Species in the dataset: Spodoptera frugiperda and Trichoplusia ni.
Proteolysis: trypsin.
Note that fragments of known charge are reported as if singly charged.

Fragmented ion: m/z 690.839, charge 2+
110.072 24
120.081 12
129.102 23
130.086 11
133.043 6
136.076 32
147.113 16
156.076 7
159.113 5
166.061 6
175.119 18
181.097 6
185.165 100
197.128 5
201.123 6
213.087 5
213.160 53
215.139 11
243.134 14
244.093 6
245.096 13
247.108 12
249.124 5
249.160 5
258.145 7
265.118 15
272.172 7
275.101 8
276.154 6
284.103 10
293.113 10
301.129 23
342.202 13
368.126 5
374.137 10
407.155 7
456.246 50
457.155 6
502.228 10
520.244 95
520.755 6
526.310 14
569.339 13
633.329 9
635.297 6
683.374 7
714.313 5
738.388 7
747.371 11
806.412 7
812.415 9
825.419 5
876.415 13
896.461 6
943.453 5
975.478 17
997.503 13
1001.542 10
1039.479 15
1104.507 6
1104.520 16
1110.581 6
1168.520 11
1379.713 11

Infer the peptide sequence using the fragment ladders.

Given a precursor m/z of 690.839 and a charge of 2+, the neutral mass equals 1379.663 Da.

y series read C-terminus first; origin at water plus a proton (19.018):
y1 147.113: +128.095 = K
y2 276.154: +129.041 = E
y4 520.244: +244.090 = tentatively M(+15.99) + P, order unknown
y5 633.329: +113.085 = L/I
y6 747.371: +114.042 = N
y7 876.415: +129.044 = E
y8 1039.479: +163.064 = Y
y9 1168.520: +129.041 = E
From the final y ion to the full peptide (MH+): 212.15 = tentatively L/I + V, order unknown

The b ions, taken from the N-terminus, build up from a proton (1.007):
b2 213.160: +212.153 = tentatively L/I + V, order unknown
b3 342.202: +129.042 = E

Combined: (212.153 Da)EYENL(244.090 Da)EK. These steps give only the mass of each gap. Read L as L or I.

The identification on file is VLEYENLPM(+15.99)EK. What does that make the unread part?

VL weighs 212.152, for the gap of 212.153.
PM(+15.99) weighs 244.088, for the gap of 244.090.
Total: 1379.664 Da calculated, 1379.663 Da from the precursor.

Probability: 0.99
Peak identities:
ion	m/z
y1-H2O	129.102
y1-NH3	130.086
Y immonium	136.076
y1	147.113
a2	185.165
b2	213.160
internal-LE-CO	215.139
internal-LE	243.134
internal-EN	244.093
internal-PM(+15.99)	245.096
y2-H2O	258.145
internal-EY-CO	265.118
internal-EY-H2O	275.101
y2	276.154
internal-EY	293.113
b3	342.202
internal-PM(+15.99)E	374.137
internal-YEN	407.155
y4-CH4SO	456.246
y4	520.244
y5	633.329
y6-CH4SO	683.374
y6	747.371
y7-CH4SO	812.415
y7	876.415
y8-CH4SO	975.478
y8	1039.479
y9-CH4SO	1104.520
y9	1168.520